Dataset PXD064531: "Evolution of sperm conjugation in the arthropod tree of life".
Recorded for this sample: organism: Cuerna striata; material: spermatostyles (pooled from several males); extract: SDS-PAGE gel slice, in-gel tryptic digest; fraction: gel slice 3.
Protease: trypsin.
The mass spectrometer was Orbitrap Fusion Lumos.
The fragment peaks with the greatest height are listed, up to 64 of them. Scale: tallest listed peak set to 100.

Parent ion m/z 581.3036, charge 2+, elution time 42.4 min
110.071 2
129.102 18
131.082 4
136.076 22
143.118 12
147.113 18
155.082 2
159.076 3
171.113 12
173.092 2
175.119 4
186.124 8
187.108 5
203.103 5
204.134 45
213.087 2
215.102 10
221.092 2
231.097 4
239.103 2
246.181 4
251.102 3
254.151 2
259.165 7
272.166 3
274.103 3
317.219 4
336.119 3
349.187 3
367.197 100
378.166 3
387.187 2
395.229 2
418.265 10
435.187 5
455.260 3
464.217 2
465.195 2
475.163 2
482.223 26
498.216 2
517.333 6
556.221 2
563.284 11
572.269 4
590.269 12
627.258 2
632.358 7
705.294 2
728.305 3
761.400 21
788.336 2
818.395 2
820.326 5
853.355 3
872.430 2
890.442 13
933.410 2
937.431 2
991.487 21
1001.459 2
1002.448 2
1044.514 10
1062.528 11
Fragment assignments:
| m/z | ion |
|---|---|
| 147.11 | y1 |
| 246.18 | y2 |
| 317.22 | y3 |
| 418.27 | y4 |
| 517.33 | y5 |
| 632.36 | y6 |
| 761.40 | y7 |
| 890.44 | y8 |
| 991.49 | y9 |
| 1062.53 | y10 |
| 171.11 | b2 |
| 129.10 | y1-H2O |
| 872.43 | y8-H2O |
| 1044.51 | y10-H2O |
| 254.15 | b3-H2O |
| 627.26 | b6-H2O |
| 143.12 | a2 |
| 387.19 | internal DVTA |
| 475.16 | internal TEED |
Sequences that fit: {"VATEEDVTAVK": "confident, 99%"}
Chemical formula: C49H84N12O20; Calculated mass: 1160.5925 Da; Mass error: +0.1 ppm; Backbone bonds with an ion: 10 of 10; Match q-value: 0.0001; Observed mass: 1160.593 Da; Stretches of unproven order: none